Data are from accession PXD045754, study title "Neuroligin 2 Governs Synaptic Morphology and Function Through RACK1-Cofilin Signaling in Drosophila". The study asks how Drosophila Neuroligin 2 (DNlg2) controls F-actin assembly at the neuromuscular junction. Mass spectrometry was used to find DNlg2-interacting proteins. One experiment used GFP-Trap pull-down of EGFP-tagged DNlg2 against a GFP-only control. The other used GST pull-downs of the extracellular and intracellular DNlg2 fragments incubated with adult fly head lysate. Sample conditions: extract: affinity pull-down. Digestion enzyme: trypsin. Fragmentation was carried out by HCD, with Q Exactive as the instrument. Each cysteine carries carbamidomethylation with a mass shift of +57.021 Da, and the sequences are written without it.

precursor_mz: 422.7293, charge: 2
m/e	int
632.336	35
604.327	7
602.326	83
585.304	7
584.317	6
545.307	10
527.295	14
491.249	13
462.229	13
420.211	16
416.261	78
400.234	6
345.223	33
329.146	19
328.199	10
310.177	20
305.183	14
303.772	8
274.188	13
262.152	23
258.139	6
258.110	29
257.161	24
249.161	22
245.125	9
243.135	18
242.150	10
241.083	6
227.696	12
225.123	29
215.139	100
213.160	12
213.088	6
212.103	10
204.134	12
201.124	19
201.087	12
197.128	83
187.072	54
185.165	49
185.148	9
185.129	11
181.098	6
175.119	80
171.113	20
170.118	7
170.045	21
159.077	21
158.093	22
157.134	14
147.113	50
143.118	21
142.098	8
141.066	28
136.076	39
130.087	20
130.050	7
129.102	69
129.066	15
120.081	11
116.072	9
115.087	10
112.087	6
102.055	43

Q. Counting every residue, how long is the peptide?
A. Number of residues: 8.

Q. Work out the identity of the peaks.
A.
y_1 +R	175.119
y_2 +V	274.188
y_3 +A	345.223
y_4 +A	416.261
y_5 +E	545.307
y_6 +G	602.326
b_2 +EL	243.135
y_1-NH3	158.093
y_2-NH3	257.161
y_3-NH3	328.199
y_5-H2O	527.295
y_6-H2O	584.317
y_6-NH3	585.304
b_2-H2O	225.123
a_1	102.055
a_2	215.139
int(AAV)	242.150
int(GEA)	258.110
int(GEAA)	329.146
Imm-R-NH3	112.087

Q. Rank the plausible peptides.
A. ELGEAAVR
Confidence in the match: 99%
Also possible: none found

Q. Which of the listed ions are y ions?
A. y1, y2, y3, y4, y5 and y6.

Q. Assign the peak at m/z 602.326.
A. The ion observed at m/z 602.326 is y_6. It represents the last 6 residues (GEAAVR), charge 1+.